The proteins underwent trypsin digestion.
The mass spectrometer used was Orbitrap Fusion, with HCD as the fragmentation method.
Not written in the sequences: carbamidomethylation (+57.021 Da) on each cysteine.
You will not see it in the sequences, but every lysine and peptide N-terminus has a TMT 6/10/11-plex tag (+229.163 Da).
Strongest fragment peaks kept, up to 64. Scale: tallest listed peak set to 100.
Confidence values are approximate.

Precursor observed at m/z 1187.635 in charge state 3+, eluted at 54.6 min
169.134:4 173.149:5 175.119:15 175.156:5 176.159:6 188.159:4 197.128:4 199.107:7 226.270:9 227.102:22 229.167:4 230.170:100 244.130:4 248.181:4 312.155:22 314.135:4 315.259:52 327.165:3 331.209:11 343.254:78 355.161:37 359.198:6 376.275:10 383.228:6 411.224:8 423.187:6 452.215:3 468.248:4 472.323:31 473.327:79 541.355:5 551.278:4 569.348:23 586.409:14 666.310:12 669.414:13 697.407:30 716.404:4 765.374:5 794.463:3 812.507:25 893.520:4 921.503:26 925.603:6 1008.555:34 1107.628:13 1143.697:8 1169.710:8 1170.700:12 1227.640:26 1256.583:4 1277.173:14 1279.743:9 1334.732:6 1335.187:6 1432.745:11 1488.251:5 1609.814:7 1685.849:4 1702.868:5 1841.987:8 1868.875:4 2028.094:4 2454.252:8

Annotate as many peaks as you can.
376.28,y1 +K
473.33,y2 +P
586.41,y3 +L
812.51,y5 +PE
1279.74,y9
1841.99,y14
921.50,y14^2
2454.25,y20
1227.64,y20^2
1277.17,y21^2 +V
1432.75,y24^2 +PVD
1609.81,y27^2 +PEQ
343.25,b1 +L
569.35,b3 +PE
697.41,b4 +Q
794.46,b5 +P
893.52,b6 +V
1008.56,b7 +D
1107.63,b8 +V
1488.25,b25^2
1702.87,b14-NH3
315.26,a1
541.36,a3
669.41,a4
169.13,internal PV-CO
197.13,internal PV
199.11,internal PE-CO
227.10,internal PE
312.16,internal PVD
314.14,internal PSE
355.16,internal PEQ
411.22,internal PVDV
452.22,internal PEQP
468.25,internal PQEL
551.28,internal PEQPV
666.31,internal PEQPVD
230.17,tag ion

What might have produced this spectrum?
LPEQPVDVPSEIADSSMTRPQELPELPK
How sure: confident, 99%
Alternative assignments: none close

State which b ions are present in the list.
b1, b3, b4, b5, b6, b7, b8 and b25.